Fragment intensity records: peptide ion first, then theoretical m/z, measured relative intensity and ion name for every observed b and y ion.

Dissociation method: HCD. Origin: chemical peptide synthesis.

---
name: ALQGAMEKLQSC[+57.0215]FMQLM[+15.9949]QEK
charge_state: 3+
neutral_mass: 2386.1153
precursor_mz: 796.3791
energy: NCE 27
peakList:
- [147.113, 6, "y1+"]
- [185.128, 29, "b2+"]
- [276.155, 5, "y2+"]
- [313.187, 22, "b3+"]
- [370.208, 7, "b4+"]
- [396.700, 3, "y6++"]
- [404.214, 7, "y3+"]
- [441.246, 9, "b5+"]
- [462.220, 5, "y7++"]
- [471.758, 1, "b9++"]
- [551.249, 22, "y4+"]
- [572.286, 6, "b6+"]
- [615.769, 2, "y9++"]
- [659.318, 5, "b12++"]
- [664.333, 23, "y5+"]
- [701.329, 5, "b7+"]
- [732.852, 3, "b13++"]
- [792.392, 29, "y6+"]
- [829.424, 3, "b8+"]
- [843.904, 7, "y13++"]
- [862.402, 5, "b15++"]
- [908.426, 16, "y14++"]
- [923.432, 26, "y7+"]
- [973.946, 32, "y15++"]
- [1009.464, 22, "y16++"]
- [1037.975, 100, "y17++"]
- [1070.501, 26, "y8+"]
- [1102.004, 30, "y18++"]
- [1157.598, 2, "b11+"]
- [1230.532, 6, "y9+"]
- [1317.564, 17, "y10+"]
- [1445.622, 5, "y11+"]
- [1464.697, 2, "b13+"]
- [1558.706, 5, "y12+"]

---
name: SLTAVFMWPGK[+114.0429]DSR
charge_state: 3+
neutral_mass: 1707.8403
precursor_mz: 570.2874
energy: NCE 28
peakList:
- [175.119, 1, "y1+"]
- [201.123, 24, "b2+"]
- [262.151, 12, "y2+"]
- [302.171, 7, "b3+"]
- [373.208, 4, "b4+"]
- [377.178, 2, "y3+"]
- [387.199, 40, "y6++"]
- [472.277, 3, "b5+"]
- [480.238, 18, "y7++"]
- [545.759, 4, "y8++"]
- [619.293, 14, "y9++"]
- [668.827, 8, "y10++"]
- [676.337, 11, "y5+"]
- [704.346, 4, "y11++"]
- [754.869, 10, "y12++"]
- [773.390, 100, "y6+"]
- [959.469, 29, "y7+"]
- [1090.510, 11, "y8+"]
- [1237.578, 7, "y9+"]

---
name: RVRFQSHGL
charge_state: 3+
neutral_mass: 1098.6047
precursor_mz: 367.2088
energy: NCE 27
peakList:
- [132.102, 51, "y1+"]
- [189.123, 62, "y2+"]
- [206.643, 7, "b3++"]
- [256.177, 6, "b2+"]
- [280.177, 3, "b4++"]
- [326.182, 7, "y3+"]
- [344.206, 13, "b5++"]
- [387.722, 73, "b6++"]
- [413.214, 8, "y4+"]
- [456.252, 100, "b7++"]
- [472.259, 6, "y8++"]
- [484.762, 90, "b8++"]
- [559.346, 5, "b4+"]
- [687.405, 5, "b5+"]
- [688.341, 2, "y6+"]
- [774.437, 12, "b6+"]

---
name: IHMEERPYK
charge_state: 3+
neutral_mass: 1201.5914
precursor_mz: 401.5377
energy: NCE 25
peakList:
- [147.113, 9, "y1+"]
- [251.150, 34, "b2+"]
- [282.169, 3, "y4++"]
- [346.690, 24, "y5++"]
- [382.191, 4, "b3+"]
- [398.692, 4, "b6++"]
- [407.229, 4, "y3+"]
- [411.211, 6, "y6++"]
- [447.219, 3, "b7++"]
- [476.731, 96, "y7++"]
- [511.233, 6, "b4+"]
- [528.750, 10, "b8++"]
- [545.261, 100, "y8++"]
- [563.330, 3, "y4+"]
- [692.373, 7, "y5+"]
- [821.415, 12, "y6+"]
- [952.456, 6, "y7+"]